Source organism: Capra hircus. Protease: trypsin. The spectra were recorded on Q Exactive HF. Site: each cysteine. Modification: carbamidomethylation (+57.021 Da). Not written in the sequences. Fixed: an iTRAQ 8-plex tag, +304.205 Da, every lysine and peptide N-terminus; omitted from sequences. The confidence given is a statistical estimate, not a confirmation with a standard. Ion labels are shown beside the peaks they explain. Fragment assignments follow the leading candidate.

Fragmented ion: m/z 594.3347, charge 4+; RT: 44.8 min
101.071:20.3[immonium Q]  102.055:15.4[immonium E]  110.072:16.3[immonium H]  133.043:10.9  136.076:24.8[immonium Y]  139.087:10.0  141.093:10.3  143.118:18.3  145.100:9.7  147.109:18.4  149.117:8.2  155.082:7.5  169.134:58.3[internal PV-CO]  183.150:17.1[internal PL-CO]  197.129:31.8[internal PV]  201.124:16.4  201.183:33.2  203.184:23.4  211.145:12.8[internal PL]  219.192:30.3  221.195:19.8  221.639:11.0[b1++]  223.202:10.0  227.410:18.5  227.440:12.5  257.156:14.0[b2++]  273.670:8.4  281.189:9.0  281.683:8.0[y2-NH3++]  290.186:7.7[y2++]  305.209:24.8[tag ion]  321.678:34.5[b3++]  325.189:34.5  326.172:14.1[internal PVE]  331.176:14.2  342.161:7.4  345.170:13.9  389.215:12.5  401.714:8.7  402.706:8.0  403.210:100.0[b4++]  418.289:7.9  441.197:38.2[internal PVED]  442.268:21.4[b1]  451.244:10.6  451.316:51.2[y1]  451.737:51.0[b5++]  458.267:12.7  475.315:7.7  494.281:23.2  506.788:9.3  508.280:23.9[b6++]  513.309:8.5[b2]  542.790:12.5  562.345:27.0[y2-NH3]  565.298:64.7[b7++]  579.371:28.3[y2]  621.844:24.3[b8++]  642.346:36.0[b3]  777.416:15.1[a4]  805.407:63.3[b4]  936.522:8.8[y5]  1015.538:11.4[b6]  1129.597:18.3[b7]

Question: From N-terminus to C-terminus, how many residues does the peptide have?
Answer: 15 amino acid residues.

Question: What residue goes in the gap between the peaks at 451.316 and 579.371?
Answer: The separation is 128.055, consistent with glutamine (Q) at residue mass 128.059.

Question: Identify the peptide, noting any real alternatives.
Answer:
- HAEYPLNLPVEDIQK	confident, 99%

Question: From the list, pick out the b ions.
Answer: b1, b2, b3, b4, b5, b6, b7 and b8.

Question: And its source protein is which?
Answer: CW-type domain-containing protein (A0A8C2RN83), residues 358 to 372; it is shared, with other genes numbering 4.

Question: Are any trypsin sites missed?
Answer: The peptide contains none.